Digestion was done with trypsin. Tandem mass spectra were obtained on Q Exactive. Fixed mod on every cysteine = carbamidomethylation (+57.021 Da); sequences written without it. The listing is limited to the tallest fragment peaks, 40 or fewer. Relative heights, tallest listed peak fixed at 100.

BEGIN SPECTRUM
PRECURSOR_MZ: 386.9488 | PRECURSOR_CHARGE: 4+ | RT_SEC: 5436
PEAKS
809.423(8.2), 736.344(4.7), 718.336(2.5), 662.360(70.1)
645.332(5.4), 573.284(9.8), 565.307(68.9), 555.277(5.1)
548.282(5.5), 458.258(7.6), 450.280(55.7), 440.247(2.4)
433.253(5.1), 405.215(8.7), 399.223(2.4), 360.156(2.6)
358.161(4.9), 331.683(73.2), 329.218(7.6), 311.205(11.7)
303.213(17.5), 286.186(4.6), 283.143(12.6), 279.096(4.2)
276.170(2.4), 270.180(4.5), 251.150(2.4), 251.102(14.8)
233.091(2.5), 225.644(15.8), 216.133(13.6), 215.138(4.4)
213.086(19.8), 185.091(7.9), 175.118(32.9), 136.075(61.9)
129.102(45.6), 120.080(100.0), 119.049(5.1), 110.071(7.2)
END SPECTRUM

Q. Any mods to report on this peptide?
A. Nope.

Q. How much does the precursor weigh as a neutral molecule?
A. The neutral mass is 1543.766 Da, from (m/z − 1.00728) × 4.

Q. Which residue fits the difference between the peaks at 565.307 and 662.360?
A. Spacing 97.053 -> proline (P), residue mass 97.053.

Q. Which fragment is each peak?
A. 120.080 = imm F, 136.075 = imm Y, 175.118 = y1+, 185.091 = internal PD-CO, 213.086 = internal PD, 216.133 = b2+, 225.644 = y3++, 251.102 = internal DY-CO, 276.170 = internal FK, 279.096 = internal DY, 286.186 = y2-NH3+, 303.213 = y2+, 311.205 = b3-H2O+, 329.218 = b3+, 331.683 = y5++, 358.161 = internal LED, 360.156 = internal FPD, 405.215 = y6++, 433.253 = y3-NH3+, 440.247 = b4-H2O+, 450.280 = y3+, 458.258 = b4+, 548.282 = y4-NH3+, 555.277 = b5-H2O+, 565.307 = y4+, 573.284 = b5+, 645.332 = y5-NH3+, 662.360 = y5+, 718.336 = b6-H2O+, 736.344 = b6+, 809.423 = y6+

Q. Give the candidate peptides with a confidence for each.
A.
* SKLEDYFPDFKR 0.99